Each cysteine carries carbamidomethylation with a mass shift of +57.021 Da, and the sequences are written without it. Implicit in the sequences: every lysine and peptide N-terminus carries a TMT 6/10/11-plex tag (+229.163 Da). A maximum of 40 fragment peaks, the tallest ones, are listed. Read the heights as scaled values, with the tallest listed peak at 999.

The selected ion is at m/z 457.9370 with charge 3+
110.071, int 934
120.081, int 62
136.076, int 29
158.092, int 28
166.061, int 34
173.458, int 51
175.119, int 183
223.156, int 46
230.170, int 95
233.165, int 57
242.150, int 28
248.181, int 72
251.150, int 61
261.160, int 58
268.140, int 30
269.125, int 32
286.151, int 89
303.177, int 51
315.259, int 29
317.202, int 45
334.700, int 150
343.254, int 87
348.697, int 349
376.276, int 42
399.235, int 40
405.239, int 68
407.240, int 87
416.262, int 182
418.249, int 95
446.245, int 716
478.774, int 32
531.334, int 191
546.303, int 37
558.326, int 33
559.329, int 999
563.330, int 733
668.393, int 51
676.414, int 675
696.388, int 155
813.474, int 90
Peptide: SEIHLFLQR
Match confidence: confident
Alternatives: nothing close
PTMs: only the fixed ones | Chemical formula: C60[13C]4H103N16[15N]O16 | Calculated monoisotopic mass: 1370.7873 Da | Error: +1.3 ppm | Explained intensity: 91% | Bond coverage: 8 of 8 | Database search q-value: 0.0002 | Protein match: Superkiller complex protein 2 (SKIC2, Q15477) | Protein positions: 598-606 | Taxon: Homo sapiens | Neutral mass: 1370.789 Da
Identified fragments: 110.071 is imm. H; 120.081 is imm. F; 158.092 is y1-NH3; 175.119 is y1; 223.156 is IH-CO internal; 230.170 is cleaved tag; 233.165 is LF-CO internal; 242.150 is LQ internal; 251.150 is IH internal; 261.160 is LF internal; 286.151 is y2-NH3; 303.177 is y2; 317.202 is b1; 348.697 is b4++; 399.235 is y3-NH3; 405.239 is b5++; 407.240 is y6++; 416.262 is y3; 418.249 is a2; 446.245 is b2; 478.774 is b6++; 531.334 is a3; 546.303 is y4-NH3; 559.329 is b3; 563.330 is y4; 668.393 is a4; 676.414 is y5; 696.388 is b4; 813.474 is y6

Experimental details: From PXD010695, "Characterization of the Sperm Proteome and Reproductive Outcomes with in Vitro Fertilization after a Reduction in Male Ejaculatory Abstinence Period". Sample from Homo sapiens. Sample details: material: sperm from semen; clinical group: normal. Digest: trypsin. Spectra were acquired by HCD fragmentation; the instrument was Orbitrap Fusion.